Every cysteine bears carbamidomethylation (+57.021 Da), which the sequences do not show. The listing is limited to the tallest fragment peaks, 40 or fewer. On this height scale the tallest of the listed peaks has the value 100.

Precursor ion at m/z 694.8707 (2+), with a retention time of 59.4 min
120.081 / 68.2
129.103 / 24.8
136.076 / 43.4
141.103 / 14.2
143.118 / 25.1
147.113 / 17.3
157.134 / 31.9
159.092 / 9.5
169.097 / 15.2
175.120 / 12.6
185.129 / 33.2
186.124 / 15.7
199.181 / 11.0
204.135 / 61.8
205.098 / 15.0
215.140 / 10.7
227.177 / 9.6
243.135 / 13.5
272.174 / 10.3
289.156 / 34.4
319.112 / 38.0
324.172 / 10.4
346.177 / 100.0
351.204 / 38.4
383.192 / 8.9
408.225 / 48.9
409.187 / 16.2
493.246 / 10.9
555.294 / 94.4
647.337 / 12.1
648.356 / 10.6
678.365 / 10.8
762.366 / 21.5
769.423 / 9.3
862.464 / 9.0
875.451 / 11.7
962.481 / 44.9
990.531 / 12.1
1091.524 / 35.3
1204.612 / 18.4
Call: ALLESLDELTER [99%]
Modified residues: none; Theoretical neutral mass: 1387.7195 Da; Precursor error: +5.3 ppm; Explained intensity: 21%; Bond coverage: 7 of 11; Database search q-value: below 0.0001; Residues the ladder does not order: A1-L2, E8-E11
What each peak is:
157.134  a2
175.120  y1
185.129  b2
647.337  y5
762.366  y6
875.451  y7
962.481  y8
1091.524  y9
1204.612  y10

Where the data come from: Organism of origin: Arabidopsis thaliana. Conditions of this sample: strain: Col-0; genotype: wild type; treatment: 15N metabolic labelling. The peptides result from digestion with trypsin. MS/MS on Orbitrap Exploris 240, fragmentation by HCD.